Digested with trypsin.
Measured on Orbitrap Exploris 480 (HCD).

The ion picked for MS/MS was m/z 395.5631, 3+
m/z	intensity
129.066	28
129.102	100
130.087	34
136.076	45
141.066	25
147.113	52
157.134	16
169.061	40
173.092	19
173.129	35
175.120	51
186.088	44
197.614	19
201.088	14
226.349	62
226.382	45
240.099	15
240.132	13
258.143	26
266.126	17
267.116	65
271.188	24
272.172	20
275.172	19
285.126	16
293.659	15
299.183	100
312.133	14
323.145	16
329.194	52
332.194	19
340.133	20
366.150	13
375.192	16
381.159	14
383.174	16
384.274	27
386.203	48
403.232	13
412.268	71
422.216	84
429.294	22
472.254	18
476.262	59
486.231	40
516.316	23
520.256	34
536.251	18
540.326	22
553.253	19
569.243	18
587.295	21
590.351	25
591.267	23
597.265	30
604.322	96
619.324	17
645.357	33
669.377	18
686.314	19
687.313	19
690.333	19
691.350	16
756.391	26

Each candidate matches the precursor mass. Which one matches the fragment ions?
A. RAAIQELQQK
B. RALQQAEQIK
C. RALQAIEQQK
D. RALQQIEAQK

A. The b and y ion matches total 8 for A, 1 for B, 5 for C and 2 for D.

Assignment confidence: 0.99
What each peak is:
129.102,y1-H2O
299.183,b3
412.268,b4
147.113,y1
386.203,y3-NH3
130.087,y1-NH3
645.357,y5
384.274,a4
756.391,y6-NH3
258.143,y2-NH3
271.188,a3
516.316,y4
540.326,b5
275.172,y2
403.232,y3